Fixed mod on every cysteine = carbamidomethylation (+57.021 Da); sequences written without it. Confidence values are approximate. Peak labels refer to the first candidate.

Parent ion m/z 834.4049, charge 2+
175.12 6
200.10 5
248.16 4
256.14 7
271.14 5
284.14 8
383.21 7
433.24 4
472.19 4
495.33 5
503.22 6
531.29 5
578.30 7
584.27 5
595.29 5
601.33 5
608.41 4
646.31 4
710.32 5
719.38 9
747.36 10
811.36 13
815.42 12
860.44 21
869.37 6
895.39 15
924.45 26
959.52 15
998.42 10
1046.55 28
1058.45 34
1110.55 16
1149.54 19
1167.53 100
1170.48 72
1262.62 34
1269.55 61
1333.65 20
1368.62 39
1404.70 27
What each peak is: [(175.12, "y1 +R"), (595.29, "y5"), (710.32, "y6 +D"), (811.36, "y7 +T"), (924.45, "y8 +L"), (1110.55, "y10 +SV"), (200.10, "b2 +AQ"), (271.14, "b3 +A"), (531.29, "y5-CH4SO"), (646.31, "y6-CH4SO"), (747.36, "y7-CH4SO"), (860.44, "y8-CH4SO"), (959.52, "y9-CH4SO"), (1046.55, "y10-CH4SO"), (1262.62, "y12-CH4SO"), (1333.65, "y13-CH4SO"), (1404.70, "y14-CH4SO")]
Suggested sequence: AQAASESVLTDVSM[Oxidation]SR
Match confidence: strong
Chemical formula: C66H114N20O28S | Calculated monoisotopic mass: 1666.7832 Da | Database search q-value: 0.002 | Source protein: Peroxin-3 (PPAR00522_LOCUS14309, A0A7S0V7Y1) | Position in protein: 204-219 | Order not fixed by the main ion series: A1-Q2, A4-E6, S7-V8, V12-S15

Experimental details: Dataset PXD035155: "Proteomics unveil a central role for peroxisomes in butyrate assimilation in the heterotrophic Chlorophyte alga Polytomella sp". Organism of origin: Polytomella sp. SAG 198.80. Sample details: strain: SAG 198.80; material: cells; medium: HAP medium with acetate (1 gC/L); time: exponential growth phase. Proteins were digested with trypsin. Instrument | Q Exactive HF.